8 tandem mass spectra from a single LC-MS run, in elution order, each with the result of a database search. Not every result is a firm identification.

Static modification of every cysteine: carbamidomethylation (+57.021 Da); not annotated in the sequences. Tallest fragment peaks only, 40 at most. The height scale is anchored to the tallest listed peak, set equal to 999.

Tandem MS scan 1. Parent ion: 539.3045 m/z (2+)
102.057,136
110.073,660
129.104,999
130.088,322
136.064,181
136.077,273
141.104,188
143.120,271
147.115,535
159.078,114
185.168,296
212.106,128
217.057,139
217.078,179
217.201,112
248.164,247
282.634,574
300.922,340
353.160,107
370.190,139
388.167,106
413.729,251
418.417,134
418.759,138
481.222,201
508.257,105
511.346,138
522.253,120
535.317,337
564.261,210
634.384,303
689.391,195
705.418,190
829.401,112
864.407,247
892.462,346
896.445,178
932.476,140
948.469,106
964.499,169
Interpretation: unassigned

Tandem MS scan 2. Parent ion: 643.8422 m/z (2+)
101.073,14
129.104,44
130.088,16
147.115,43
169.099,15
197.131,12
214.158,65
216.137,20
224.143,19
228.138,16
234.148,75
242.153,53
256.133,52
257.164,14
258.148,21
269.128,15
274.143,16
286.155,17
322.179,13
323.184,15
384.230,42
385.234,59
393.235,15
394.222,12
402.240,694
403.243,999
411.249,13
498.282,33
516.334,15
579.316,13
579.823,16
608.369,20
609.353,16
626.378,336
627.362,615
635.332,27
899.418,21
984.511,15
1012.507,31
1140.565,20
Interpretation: no confident match

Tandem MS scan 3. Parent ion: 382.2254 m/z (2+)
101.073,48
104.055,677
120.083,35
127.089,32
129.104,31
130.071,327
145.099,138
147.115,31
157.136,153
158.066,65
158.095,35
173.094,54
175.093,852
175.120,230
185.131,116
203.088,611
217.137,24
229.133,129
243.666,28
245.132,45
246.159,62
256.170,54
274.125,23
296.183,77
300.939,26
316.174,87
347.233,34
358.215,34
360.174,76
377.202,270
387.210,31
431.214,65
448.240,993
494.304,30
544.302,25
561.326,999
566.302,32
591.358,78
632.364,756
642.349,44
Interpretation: TAPFLSK
Confidence in the match: 65%
Next best: something unlisted 35%
Identified fragments: [(120.083, "imm(F)"), (129.104, "y(1)-H2O"), (145.099, "a(2)"), (147.115, "y(1)"), (173.094, "b(2)"), (296.183, "y(5)++"), (347.233, "y(3)"), (494.304, "y(4)"), (591.358, "y(5)")]

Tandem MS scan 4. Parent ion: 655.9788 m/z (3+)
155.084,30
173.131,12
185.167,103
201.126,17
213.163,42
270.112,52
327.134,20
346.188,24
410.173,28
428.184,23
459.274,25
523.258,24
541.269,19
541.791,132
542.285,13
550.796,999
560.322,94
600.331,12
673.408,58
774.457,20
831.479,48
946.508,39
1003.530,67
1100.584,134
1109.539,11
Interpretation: no reliable match

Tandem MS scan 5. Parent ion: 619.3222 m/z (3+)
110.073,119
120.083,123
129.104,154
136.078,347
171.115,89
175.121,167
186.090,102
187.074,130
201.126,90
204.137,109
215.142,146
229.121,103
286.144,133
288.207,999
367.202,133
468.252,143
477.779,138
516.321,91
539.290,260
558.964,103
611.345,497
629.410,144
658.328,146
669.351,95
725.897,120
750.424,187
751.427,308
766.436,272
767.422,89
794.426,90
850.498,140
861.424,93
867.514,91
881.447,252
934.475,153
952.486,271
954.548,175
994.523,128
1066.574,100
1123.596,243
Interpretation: no reliable match

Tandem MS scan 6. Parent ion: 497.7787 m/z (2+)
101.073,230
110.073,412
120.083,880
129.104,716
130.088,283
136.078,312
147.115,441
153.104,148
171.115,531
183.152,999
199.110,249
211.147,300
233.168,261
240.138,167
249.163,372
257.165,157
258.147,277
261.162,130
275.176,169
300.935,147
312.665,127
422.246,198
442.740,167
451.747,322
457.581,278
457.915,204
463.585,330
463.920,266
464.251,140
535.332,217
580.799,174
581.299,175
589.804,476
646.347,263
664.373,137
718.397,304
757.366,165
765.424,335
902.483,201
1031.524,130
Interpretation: YIGITNWK
Confidence in the match: 45%
Next best: something unlisted 55%
Identified fragments: [(130.088, "y(1)-NH3"), (136.078, "imm(Y)"), (147.115, "y(1)"), (249.163, "a(2)"), (718.397, "y(6)")]

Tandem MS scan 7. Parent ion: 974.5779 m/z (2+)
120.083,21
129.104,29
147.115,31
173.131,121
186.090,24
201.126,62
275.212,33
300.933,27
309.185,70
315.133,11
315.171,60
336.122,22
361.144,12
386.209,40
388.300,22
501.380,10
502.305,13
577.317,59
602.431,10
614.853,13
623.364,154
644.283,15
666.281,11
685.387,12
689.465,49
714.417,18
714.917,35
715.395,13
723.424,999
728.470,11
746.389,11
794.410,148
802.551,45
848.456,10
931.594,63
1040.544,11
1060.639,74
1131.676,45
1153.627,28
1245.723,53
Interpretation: unidentified

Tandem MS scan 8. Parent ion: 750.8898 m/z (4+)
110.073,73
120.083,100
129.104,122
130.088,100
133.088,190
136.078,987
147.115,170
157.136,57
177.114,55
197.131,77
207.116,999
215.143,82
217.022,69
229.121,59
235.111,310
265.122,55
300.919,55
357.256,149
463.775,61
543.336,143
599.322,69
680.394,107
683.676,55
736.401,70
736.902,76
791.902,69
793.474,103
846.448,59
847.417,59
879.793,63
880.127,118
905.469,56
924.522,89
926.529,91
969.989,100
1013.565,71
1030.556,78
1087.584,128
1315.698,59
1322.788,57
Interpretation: AYETTLNEMKLDYLDLYMIHWPIK
Confidence in the match: 90%
Next best: nothing close
Modified residues: none; Explained intensity: 72%
Identified fragments: [(110.073, "imm(H)"), (129.104, "y(1)-H2O"), (130.088, "y(1)-NH3"), (136.078, "imm(Y)"), (147.115, "y(1)"), (197.131, "TL-H2O internal"), (207.116, "a(2)"), (215.143, "TL internal"), (229.121, "LD internal"), (235.111, "b(2)"), (357.256, "y(3)"), (543.336, "y(4)"), (680.394, "y(5)"), (793.474, "y(6)"), (879.793, "y(21)+++"), (880.127, "y(21)+++ iso1"), (924.522, "y(7)"), (1087.584, "y(8)"), (1315.698, "y(10)")]

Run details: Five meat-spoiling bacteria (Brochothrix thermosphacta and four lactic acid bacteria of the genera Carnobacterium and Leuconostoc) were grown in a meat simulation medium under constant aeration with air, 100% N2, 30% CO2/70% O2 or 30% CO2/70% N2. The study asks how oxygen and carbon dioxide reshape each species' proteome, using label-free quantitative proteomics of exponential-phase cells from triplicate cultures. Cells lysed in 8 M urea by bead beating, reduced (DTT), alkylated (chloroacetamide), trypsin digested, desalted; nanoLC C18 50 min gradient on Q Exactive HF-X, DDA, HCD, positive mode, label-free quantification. Sample details: material: bacterial cells; medium: meat simulation medium; time: exponential growth phase. Digested with trypsin. For these measurements the instrument was Q Exactive HF-X and fragmentation was done by HCD.